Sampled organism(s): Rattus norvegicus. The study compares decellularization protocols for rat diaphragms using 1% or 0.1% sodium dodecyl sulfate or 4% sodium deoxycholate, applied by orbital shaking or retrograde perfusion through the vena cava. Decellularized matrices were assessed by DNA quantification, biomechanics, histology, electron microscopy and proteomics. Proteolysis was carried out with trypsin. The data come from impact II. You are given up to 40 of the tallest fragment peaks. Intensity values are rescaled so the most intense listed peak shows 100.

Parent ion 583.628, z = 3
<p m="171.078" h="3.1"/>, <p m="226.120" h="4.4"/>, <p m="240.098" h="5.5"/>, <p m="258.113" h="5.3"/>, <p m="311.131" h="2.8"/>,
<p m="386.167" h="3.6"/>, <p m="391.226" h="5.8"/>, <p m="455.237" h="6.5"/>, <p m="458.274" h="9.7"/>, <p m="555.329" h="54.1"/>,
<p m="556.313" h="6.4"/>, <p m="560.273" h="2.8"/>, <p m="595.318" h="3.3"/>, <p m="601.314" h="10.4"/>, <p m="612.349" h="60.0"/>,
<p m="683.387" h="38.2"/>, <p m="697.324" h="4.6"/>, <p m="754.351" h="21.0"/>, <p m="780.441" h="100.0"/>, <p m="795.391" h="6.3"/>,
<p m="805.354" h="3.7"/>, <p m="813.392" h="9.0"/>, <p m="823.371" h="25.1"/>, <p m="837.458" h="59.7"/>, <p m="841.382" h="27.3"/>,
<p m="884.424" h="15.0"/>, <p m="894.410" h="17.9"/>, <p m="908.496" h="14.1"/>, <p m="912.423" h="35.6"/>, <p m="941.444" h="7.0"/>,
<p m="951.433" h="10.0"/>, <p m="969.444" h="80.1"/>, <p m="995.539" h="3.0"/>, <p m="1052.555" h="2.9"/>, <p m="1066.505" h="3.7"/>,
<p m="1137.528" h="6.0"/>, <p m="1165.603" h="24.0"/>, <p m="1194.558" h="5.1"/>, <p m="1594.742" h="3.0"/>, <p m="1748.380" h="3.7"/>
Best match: RGSPGEP[Oxidation]GSAGPAGPP[Oxidation]GLR (75%)
Fragment ions:
171.078,internal-P[Oxidation]G
226.120,internal-AGP
386.167,internal-P[Oxidation]GSAG
455.237,b5+
458.274,y4+
555.329,y5+
595.318,y6-NH3+
612.349,y6+
683.387,y7+
697.324,b7+
754.351,b8+
780.441,y8+
813.392,a9+
823.371,b9-H2O+
837.458,y9+
841.382,b9+
884.424,a10+
894.410,b10-H2O+
908.496,y10+
912.423,b10+
941.444,a11+
951.433,b11-H2O+
969.444,b11+
995.539,y11+
1052.555,y12+
1066.505,b12+
1137.528,b13+
1165.603,y13+
1194.558,b14+